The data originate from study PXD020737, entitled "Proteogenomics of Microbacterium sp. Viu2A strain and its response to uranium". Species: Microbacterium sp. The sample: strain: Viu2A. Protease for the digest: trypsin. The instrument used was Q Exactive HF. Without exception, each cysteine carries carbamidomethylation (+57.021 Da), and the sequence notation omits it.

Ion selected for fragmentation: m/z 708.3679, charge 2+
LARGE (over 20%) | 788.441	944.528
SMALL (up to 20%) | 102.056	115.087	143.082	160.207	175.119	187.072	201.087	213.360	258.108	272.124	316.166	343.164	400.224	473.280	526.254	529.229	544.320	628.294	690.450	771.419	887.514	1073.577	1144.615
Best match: AAEAEGVPFALNAR
Reliability: 99%
Other candidates: none
Modifications: none; Monoisotopic mass: 1414.7205 Da; Explained intensity: 96%; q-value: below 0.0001; Neutral mass: 1414.721 Da; Residues the ladder does not order: P8-F9, L11-A13
What each peak is:
ion	m/z
y1	175.119
y4	473.280
y5	544.320
y7	788.441
y8	887.514
y9	944.528
y10	1073.577
y11	1144.615
b2	143.082
b3	272.124
b4	343.164
b6	529.229
b7	628.294
y7-NH3	771.419
a2	115.087
internal-EG	187.072
internal-AE	201.087
internal-AEG	258.108
internal-PFA	316.166
immonium E	102.056